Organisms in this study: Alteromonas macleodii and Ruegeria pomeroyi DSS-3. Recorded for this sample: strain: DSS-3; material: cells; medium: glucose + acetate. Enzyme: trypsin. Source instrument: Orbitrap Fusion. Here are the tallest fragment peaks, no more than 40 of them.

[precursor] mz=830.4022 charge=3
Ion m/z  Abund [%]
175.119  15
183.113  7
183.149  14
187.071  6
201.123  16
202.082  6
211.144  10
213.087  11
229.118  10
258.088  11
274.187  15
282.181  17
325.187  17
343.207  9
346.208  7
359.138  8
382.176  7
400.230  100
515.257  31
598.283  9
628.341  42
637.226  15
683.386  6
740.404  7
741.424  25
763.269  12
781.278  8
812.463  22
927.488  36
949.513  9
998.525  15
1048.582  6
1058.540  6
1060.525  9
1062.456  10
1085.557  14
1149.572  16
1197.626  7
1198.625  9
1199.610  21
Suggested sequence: LSVPC[Carbamidomethyl]TYDGSPLNSADALLDGPAR (confident)
PTMs: carbamidomethylation on C5; Formula: C106H169N29O38S; Theoretical neutral mass: 2488.1904 Da; Precursor mass error: -2.3 ppm; Backbone bonds with an ion: 12 of 23; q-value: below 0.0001; Protein: Monooxygenase family protein (SPO0682, Q5LVL8); Precursor neutral mass: 2488.185 Da; Order taken from the database: L1-S2, V3-L12, P22-A23
Annotation: 400.23 y4 | 628.34 y6 | 927.49 y9 | 515.26 y5 | 741.42 y7 | 812.46 y8 | 1199.61 y12 | 282.18 b3-H2O | 325.19 int. PLN | 201.12 b2 | 637.23 int. PC[Carbamidomethyl]TYD | 175.12 y1 | 998.53 y10 | 1085.56 y11 | 183.15 int. PL-CO | 229.12 int. LD | 211.14 int. PL | 1062.46 b10-H2O | 343.21 y3 | 598.28 int. PLNSAD | 359.14 int. PC[Carbamidomethyl]T | 183.11 b2-H2O | 202.08 int. NS | 187.07 int. AD